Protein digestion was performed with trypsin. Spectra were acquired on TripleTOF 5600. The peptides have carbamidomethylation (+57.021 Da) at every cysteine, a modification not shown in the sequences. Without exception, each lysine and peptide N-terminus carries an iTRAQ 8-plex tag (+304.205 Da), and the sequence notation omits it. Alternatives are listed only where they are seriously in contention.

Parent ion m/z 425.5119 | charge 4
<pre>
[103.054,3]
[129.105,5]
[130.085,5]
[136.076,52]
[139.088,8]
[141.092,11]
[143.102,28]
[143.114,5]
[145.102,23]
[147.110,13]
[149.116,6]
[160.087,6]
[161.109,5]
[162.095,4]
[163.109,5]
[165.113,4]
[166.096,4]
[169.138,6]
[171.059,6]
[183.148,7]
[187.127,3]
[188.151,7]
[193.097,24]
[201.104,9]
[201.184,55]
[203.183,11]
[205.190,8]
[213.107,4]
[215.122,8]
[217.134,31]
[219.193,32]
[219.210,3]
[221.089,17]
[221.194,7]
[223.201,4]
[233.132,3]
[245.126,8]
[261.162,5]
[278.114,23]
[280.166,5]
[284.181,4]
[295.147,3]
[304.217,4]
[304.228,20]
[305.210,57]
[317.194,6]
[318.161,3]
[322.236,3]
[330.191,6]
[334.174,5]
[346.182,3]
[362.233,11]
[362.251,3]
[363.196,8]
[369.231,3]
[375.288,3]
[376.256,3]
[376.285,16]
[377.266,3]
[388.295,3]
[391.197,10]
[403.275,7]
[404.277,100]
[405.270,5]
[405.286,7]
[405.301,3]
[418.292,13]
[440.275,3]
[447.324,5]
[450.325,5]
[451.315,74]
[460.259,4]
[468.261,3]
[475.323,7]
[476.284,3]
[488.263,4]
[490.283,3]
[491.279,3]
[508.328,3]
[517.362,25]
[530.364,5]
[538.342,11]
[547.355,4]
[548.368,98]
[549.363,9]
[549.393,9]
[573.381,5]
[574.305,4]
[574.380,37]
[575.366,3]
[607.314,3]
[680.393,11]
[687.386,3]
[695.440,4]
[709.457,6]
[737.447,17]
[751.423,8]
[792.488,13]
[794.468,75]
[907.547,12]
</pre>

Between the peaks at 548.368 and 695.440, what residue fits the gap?
The separation is 147.072, consistent with phenylalanine (F) at residue mass 147.068.

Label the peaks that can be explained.
mz,ion
451.315,y1+ +K
548.368,y2+ +P
695.440,y3+ +F
792.488,y4+ +P
404.277,b1+ +V
517.362,b2+ +I
574.380,b3+ +G
737.447,b4+ +Y
794.468,b5+ +G
907.547,b6+ +L
376.285,a1+
193.097,int(GY-CO)
217.134,int(PF-CO)
221.089,int(GY)
245.126,int(PF)
278.114,int(GYG)
334.174,int(IGY)
391.197,int(IGYG)
136.076,imm Y
305.210,whole tag

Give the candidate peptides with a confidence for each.
VIGYGLPFPK
Est. probability: 99%

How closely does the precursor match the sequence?
With a calculated m/z of 425.5155, the error comes to -8.5 ppm.

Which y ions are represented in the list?
y1, y2, y3 and y4.

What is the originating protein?
DnaJ homolog subfamily B member 4 (Dnajb4, Q9D832), residues 293 to 302.